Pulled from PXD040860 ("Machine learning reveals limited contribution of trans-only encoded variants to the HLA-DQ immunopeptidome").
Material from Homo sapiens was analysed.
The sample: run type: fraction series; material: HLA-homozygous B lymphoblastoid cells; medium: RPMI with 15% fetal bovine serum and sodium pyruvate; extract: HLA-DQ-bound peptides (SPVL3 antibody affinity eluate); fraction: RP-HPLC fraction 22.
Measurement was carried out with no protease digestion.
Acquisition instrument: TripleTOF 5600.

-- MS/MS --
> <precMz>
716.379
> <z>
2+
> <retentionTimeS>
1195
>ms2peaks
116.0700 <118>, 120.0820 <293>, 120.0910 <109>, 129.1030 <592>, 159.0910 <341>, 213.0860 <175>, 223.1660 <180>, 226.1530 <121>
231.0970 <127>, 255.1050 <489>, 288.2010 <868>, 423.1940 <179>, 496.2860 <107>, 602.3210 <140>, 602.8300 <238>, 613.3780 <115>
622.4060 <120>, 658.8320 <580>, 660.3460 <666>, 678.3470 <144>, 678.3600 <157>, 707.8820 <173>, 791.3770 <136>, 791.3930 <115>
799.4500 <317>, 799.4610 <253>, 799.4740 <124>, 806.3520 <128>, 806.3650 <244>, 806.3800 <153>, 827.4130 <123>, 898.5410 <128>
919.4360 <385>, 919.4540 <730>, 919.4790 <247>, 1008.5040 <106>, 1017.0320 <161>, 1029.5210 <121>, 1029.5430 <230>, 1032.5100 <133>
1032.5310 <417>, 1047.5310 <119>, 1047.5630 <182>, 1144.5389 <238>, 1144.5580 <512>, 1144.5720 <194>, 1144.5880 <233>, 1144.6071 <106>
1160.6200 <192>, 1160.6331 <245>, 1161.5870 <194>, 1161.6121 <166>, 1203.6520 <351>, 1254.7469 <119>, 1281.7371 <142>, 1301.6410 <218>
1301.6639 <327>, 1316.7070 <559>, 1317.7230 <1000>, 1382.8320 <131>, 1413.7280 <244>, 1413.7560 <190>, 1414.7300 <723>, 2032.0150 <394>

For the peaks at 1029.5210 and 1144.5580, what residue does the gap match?
A gap of 115.0370 fits aspartate (D), residue mass 115.0269.

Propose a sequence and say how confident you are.
* DRKLGAWVCDRL - almost certain

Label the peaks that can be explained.
159.0910 imm W; 255.1050 b2-NH3; 288.2010 y2; 423.1940 y7-NH3(2+); 496.2860 b4-NH3; 791.3930 y6; 919.4540 y8; 1029.5210 b9; 1032.5310 y9; 1144.5580 b10; 1160.6200 y10; 1316.7070 y11